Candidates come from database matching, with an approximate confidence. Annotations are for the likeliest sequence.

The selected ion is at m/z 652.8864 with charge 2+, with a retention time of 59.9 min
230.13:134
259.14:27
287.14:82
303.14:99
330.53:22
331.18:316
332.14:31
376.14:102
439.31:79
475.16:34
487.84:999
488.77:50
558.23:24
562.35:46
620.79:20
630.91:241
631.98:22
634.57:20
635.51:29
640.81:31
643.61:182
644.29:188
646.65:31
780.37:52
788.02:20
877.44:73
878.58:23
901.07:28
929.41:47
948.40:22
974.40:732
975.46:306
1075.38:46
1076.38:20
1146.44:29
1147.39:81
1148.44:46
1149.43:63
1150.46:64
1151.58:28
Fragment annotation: 376.14 -> y1 +K(tmt); 475.16 -> y2 +V; 562.35 -> y3 +S; 780.37 -> y5 +MS; 877.44 -> y6 +P; 439.31 -> y6^2+; 974.40 -> y7 +P; 487.84 -> y7^2+; 331.18 -> b1 +(tmt)-T; 929.41 -> b7; 303.14 -> a1; 643.61 -> parent-H2O^2+; 878.58 -> y6 isotope; 975.46 -> y7 isotope
ID: (tmt)-TPPMSSVK(tmt)
Estimated confidence: 99%
Competing matches: none in contention
Modifications: a TMT 6/10/11-plex tag on the N-terminus and a TMT 6/10/11-plex tag on K8
Theoretical neutral mass: 1303.7576 Da
Mass error: +0.5 ppm
Intensity explained: 69%
Backbone bonds with an ion: 6 of 7
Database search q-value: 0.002
Observed mass: 1303.758 Da

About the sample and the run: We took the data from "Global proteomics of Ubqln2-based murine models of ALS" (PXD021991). Organisms in this study: Homo sapiens and Mus musculus. Conditions of this sample: material: hippocampus; tmt channels: Ubqln2 knockout and wild type littermates mixed; method: TMT10-plex SPS-MS3, Orbitrap Fusion; fraction: 11. The digest was prepared with trypsin. Fragmented by CID. MS2 resolution: low (0.5 m/z tolerance).